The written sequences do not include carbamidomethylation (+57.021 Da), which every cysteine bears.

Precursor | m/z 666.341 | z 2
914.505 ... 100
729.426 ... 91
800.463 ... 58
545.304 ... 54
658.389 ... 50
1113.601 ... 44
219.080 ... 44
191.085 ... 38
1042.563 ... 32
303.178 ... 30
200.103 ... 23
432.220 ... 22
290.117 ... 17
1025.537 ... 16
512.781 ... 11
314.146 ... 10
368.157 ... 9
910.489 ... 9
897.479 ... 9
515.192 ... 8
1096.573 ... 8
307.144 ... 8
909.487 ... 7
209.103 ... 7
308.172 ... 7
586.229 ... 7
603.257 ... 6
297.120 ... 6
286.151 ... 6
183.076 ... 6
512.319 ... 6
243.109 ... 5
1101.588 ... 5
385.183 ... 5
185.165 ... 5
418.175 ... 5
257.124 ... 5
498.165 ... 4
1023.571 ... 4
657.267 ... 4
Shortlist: {"SMAQNAAILEQR": "secure"}
Modified residues: none | Calculated mass: 1330.6663 Da | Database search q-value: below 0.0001 | Organism: Chaetomium thermophilum | Observed mass: 1330.667 Da | Residues the ladder does not order: S1-M2, Q11-R12
Annotation: 191.085 a2 | 200.103 internal AQ | 219.080 b2 | 243.109 internal QN | 257.124 internal NAA | 286.151 y2-NH3 | 290.117 b3 | 303.178 y2 | 314.146 internal AQN | 385.183 internal AQNA | 418.175 b4 | 432.220 y3 | 512.781 y9-H2O 2+ | 515.192 b5-NH3 | 545.304 y4 | 586.229 b6-NH3 | 603.257 b6 | 657.267 b7-NH3 | 658.389 y5 | 729.426 y6 | 800.463 y7 | 897.479 y8-NH3 | 914.505 y8 | 1025.537 y9-NH3 | 1042.563 y9 | 1096.573 y10-NH3 | 1113.601 y10

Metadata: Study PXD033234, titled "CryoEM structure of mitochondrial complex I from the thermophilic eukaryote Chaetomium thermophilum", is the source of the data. Source species: Thermochaetoides thermophila. Sample details: material: purified mitochondrial complex I. The protease here was trypsin. Fragmentation by HCD; spectra measured on Orbitrap Fusion Lumos.